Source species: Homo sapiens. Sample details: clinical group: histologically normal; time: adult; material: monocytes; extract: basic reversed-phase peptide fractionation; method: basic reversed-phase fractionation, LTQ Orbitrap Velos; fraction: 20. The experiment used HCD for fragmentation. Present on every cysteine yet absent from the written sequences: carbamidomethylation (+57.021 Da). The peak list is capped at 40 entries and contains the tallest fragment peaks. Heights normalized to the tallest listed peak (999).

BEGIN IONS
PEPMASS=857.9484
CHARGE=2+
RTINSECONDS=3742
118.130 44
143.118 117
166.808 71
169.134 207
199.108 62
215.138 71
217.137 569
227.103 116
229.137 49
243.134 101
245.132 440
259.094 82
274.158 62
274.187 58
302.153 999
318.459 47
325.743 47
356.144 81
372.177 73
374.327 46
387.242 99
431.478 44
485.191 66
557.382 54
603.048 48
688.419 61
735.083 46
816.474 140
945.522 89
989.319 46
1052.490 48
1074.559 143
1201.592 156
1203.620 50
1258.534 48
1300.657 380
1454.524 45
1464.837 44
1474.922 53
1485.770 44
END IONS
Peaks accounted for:
m/z 199.108: PE-CO internal
m/z 217.137: a2
m/z 227.103: PE internal
m/z 245.132: b2
m/z 259.094: EE internal
m/z 274.158: a3
m/z 274.187: y2
m/z 302.153: b3
m/z 356.144: PEE internal
m/z 485.191: PEEE internal
m/z 557.382: y5
m/z 688.419: y6
m/z 816.474: y7
m/z 945.522: y8
m/z 1074.559: y9
m/z 1203.620: y10
m/z 1300.657: y11
Likeliest peptide: IMGIPEEEQMGLLRV
Est. probability: 99%
Molecular formula: C74H127N19O23S2 | Monoisotopic mass: 1713.8794 Da | Error: +1.7 ppm | Explained intensity: 68% | Protein match: Myosin-9 (MYH9, P35579) | Protein positions: 328-342 | Organism: Homo sapiens | Residues whose order the peaks leave open: I1-M2, G11-L13, R14-V15